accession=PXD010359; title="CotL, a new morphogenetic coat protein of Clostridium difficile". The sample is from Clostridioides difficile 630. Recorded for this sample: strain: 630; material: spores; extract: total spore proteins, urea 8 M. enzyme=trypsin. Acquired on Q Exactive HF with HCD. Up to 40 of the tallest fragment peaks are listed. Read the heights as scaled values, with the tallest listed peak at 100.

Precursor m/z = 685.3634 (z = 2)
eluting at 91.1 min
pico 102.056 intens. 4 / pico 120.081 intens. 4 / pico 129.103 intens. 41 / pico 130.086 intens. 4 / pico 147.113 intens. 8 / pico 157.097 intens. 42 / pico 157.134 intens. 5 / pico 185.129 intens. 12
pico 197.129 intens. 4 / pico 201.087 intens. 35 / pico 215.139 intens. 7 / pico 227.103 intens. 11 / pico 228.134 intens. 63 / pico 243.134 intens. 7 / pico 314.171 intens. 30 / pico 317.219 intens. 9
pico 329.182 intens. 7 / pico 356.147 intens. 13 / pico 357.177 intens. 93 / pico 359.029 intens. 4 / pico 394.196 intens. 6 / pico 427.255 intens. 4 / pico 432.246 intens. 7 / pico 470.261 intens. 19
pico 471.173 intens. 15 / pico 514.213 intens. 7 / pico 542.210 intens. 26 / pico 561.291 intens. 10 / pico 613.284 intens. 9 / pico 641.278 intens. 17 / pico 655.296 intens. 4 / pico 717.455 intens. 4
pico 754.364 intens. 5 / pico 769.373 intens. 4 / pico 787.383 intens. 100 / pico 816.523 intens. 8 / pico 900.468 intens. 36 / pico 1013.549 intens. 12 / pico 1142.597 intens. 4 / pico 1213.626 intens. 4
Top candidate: (+43.01)-LAEIIPEEDAVK
ID confidence: probable, 90%
Other candidates: none in contention
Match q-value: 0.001
Protein match: Pyruvate:ferredoxin oxidoreductase (pfo, Q183B6)
Stretches of unproven order: P6-E7, A10-V11
Ion assignments: 102.056 = Imm-E, 129.103 = a1, 130.086 = y1-17, 147.113 = y1, 157.097 = b1, 201.087 = AE internal, 215.139 = EI-28 internal, 227.103 = PE internal, 228.134 = b2, 243.134 = EI internal, 314.171 = AEI internal, 317.219 = y3, 329.182 = a3, 356.147 = PEE internal, 357.177 = b3, 394.196 = y7^2, 427.255 = AEII internal, 432.246 = y4, 470.261 = b4, 471.173 = PEED internal, 542.210 = PEEDA internal, 561.291 = y5, 641.278 = PEEDAV internal, 769.373 = y7-18, 787.383 = y7, 900.468 = y8, 1013.549 = y9, 1142.597 = y10, 1213.626 = y11